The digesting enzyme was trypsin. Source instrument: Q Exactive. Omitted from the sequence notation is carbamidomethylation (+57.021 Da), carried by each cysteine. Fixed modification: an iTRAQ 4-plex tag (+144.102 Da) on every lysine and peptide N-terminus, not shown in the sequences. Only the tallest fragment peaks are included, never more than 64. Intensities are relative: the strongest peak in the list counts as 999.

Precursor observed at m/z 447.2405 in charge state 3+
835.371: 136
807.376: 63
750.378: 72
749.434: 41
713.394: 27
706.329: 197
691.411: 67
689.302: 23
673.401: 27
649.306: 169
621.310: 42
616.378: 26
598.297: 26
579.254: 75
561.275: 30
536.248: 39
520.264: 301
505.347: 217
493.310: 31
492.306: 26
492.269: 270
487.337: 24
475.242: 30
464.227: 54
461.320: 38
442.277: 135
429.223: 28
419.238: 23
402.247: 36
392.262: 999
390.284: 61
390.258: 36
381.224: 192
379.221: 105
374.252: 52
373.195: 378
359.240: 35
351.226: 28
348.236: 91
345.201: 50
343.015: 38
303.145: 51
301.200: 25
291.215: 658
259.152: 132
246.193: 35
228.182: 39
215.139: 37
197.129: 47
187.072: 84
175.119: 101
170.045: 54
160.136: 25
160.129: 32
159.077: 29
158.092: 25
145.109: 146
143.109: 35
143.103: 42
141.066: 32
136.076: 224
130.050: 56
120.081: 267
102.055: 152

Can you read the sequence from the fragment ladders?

The 3+ precursor ion, m/z 447.2405, has neutral mass 1338.700 Da.

The y-ion series, read from the C-terminus, with a start of 19.018 (water plus a proton):
y1 291.215: +272.197 = K(+144.10)
y2 392.262: +101.047 = T
y3 505.347: +113.085 = L/I
y? 691.411: +186.064 = a mass that would fit W, or A + D, or E + G
Last y ion to whole peptide (MH+): 648.30 = unidentified residues

b series read N-terminus first; origin at a proton (1.007):
b1 259.152: +258.145 = N with the terminal +144.10
b2 373.195: +114.043 = N
b3 520.264: +147.069 = F
b4 649.306: +129.042 = E
b5 706.329: +57.023 = G
b6 835.371: +129.042 = E
From: last b ion; to: whole peptide (MH+ - H2O); difference: 486.33 = unidentified residues

Matched peptide: NNFEGEITK. Calculated mass: 1338.702 Da. These steps cannot tell L from I.

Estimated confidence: secure
Ion assignments: 291.215: y1; 392.262: y2; 505.347: y3; 691.411: y5; 259.152: b1; 373.195: b2; 520.264: b3; 649.306: b4; 706.329: b5; 835.371: b6; 374.252: y2-H2O; 487.337: y3-H2O; 616.378: y4-H2O; 673.401: y5-H2O; 689.302: b5-NH3; 345.201: a2; 492.269: a3; 621.310: a4; 807.376: a6; 159.077: internal EG-CO; 187.072: internal EG; 197.129: internal IT-H2O; 215.139: internal IT; 102.055: Imm-E; 120.081: Imm-F; 145.109: whole tag